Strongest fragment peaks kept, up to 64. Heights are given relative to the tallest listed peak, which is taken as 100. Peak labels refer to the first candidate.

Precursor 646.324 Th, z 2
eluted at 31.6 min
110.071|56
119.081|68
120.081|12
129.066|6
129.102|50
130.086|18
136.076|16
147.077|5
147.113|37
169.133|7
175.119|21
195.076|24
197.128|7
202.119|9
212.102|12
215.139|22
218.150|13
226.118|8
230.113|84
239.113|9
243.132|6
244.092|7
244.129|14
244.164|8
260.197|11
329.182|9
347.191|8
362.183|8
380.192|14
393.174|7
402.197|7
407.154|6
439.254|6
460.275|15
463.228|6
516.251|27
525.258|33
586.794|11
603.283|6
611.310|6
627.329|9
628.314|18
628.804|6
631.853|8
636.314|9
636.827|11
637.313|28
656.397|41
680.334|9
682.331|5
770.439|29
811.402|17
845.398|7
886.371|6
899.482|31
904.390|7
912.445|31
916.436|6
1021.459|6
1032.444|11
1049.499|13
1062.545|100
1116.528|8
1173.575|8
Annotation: {"y1": 147.113, "y2": 260.197, "y6": 811.402, "y7": 912.445, "y8": 1049.499, "y8++": 525.258, "b2": 243.132, "b3": 380.192, "b7": 904.390, "b8": 1032.444, "y1-H2O": 129.102, "y1-NH3": 130.086, "y8-H2O++": 516.251, "b3-H2O": 362.183, "b4-H2O": 463.228, "b7-H2O": 886.371, "a2": 215.139, "precursor-H2O++": 637.313, "immonium H": 110.071, "immonium Y": 136.076}
Peptide candidates:
1. EIHTYMEQLK (good)
Formula: C57H90N14O18S | Monoisotopic mass: 1290.6278 Da | Neutral mass: 1290.633 Da

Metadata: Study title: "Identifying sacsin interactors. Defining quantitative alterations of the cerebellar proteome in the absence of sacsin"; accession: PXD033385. Organisms in this study: Homo sapiens and Mus musculus. Sample details: strain: C57BL/6; material: cerebellum; genotype: wild type; extract: whole tissue lysate (8 M urea); method: Orbitrap Exploris 480. The digesting enzyme was trypsin. Acquired with HCD fragmentation.